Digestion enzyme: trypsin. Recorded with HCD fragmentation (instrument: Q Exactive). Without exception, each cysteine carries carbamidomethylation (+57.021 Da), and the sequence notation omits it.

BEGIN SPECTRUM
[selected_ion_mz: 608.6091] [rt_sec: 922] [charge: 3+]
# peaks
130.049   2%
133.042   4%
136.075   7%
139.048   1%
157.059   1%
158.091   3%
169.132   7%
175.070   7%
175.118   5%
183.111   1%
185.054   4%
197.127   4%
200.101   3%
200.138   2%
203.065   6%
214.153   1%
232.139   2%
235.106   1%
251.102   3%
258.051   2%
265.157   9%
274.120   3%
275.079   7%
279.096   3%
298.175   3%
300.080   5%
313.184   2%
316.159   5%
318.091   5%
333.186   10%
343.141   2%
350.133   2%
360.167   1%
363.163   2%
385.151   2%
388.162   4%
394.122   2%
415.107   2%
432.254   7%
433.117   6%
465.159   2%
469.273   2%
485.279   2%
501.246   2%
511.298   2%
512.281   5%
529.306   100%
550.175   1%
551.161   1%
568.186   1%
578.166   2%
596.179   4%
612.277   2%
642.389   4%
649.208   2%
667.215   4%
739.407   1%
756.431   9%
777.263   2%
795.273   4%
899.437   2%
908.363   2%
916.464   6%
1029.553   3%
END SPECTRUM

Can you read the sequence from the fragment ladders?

Neutral mass 1822.805 Da (precursor m/z 608.6091, 3+).

For the y series, read from the C-terminus and start from water plus a proton (19.018):
y1 175.118: +156.100 = R
y2 232.139: +57.021 = G
y3 333.186: +101.047 = T
y4 432.254: +99.068 = V
y5 529.306: +97.052 = P
y6 642.389: +113.083 = L/I
y7 756.431: +114.042 = N
y8 916.464: +160.033 = C(+57.02)
y9 1029.553: +113.089 = L/I
Gap from the last y ion to MH+: 794.26 = a gap of unknown composition

b-ion ladder, read starting at the N-terminus, from a single proton (1.007):
b2 203.065: +202.058 = a gap, perhaps A + M, or D + S
b3 318.091: +115.026 = D
b4 433.117: +115.026 = D
b5 596.179: +163.062 = Y
b6 667.215: +71.036 = A
b7 795.273: +128.058 = Q
b8 908.363: +113.090 = L/I

These steps get as far as <202.058>DDYAQLCNLPVTGR, leaving the gaps open. Leu and Ile weigh the same, so both are written L.

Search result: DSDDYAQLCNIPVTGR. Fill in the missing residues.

202.058 Da is DS, whose residues add up to 202.059.
Its calculated mass is 1822.816 Da, and the precursor gives 1822.805.

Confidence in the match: almost certain, 99%
Peak labels:
ion	m/z
y_1	175.118
y_2	232.139
y_3	333.186
y_4	432.254
y_5	529.306
y_5^2+	265.157
y_6	642.389
y_7	756.431
y_8	916.464
y_9	1029.553
b_2	203.065
b_3	318.091
b_4	433.117
b_5	596.179
b_6	667.215
b_7	795.273
b_8	908.363
y_1-NH3	158.091
y_3-NH3	316.159
y_5-H2O	511.298
y_5-NH3	512.281
y_6-NH3^2+	313.184
y_7-NH3	739.407
y_8-NH3	899.437
b_2-H2O	185.054
b_3-H2O	300.080
b_4-H2O	415.107
b_5-H2O	578.166
b_6-H2O	649.208
b_7-H2O	777.263
a_2	175.070
a_5	568.186
internal PV-CO	169.132
internal PV	197.127
internal AQ	200.101
internal YA	235.106
internal DY-CO	251.102
internal LC	274.120
internal CN	275.079
internal DY	279.096
internal PVT	298.175
internal DYA	350.133
internal YAQ	363.163
internal LCN	388.162
internal DDY	394.122
internal DDYA	465.159
internal LCNI	501.246
imm. C(cam)	133.042
imm. Y	136.075